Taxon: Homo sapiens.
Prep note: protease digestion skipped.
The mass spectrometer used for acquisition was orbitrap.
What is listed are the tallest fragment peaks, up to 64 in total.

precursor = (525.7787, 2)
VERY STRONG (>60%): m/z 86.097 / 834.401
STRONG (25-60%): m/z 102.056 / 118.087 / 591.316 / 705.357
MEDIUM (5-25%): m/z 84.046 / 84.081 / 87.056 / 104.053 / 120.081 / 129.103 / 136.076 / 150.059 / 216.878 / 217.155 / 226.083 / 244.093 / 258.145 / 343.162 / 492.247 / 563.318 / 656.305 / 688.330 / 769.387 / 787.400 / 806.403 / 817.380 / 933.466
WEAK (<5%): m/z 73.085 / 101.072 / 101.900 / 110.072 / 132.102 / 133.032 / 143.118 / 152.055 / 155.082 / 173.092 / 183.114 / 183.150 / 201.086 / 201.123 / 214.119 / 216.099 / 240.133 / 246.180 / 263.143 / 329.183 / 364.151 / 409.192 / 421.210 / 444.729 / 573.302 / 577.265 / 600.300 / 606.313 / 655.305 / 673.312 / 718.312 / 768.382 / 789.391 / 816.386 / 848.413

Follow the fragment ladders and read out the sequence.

The precursor's neutral mass is 1049.543 Da, given m/z 525.7787 and charge 2+.

The b series is read from the N-terminus and starts from a proton (1.007):
b2 258.145: +257.138 = maybe E + K, or R + T; order not shown
b3 421.210: +163.065 = Y
b4 492.247: +71.037 = A
b5 591.316: +99.069 = V
b6 705.357: +114.041 = N
b7 834.401: +129.044 = E
b8 933.466: +99.065 = V
What is left from the last b ion to MH+ less water: 99.07 = V

Result: <gap 257.138>YAVNEVV, incomplete where a mass is shown.

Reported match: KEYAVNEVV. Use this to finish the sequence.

257.138 Da is KE, whose residues add up to 257.138.
Peptide mass: 1049.539 Da (calculated).

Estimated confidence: 0.99
Assignments: E-H2O immonium (84.046), K-NH3 immonium (84.081), N immonium (87.056), E immonium (102.056), y1 (118.087), Y immonium (136.076), internal VN (214.119), internal NE-CO (216.099), y2 (217.155), internal NE-H2O (226.083), b2-H2O (240.133), internal NE (244.093), b2 (258.145), internal VNE (343.162), internal EYA (364.151), b7-NH3++ (409.192), b3 (421.210), b4 (492.247), a5 (563.318), b5-H2O (573.302), b5 (591.316), b6-NH3 (688.330), b6 (705.357), a7 (806.403), b7-H2O (816.386), b7-NH3 (817.380), b7 (834.401), b8 (933.466)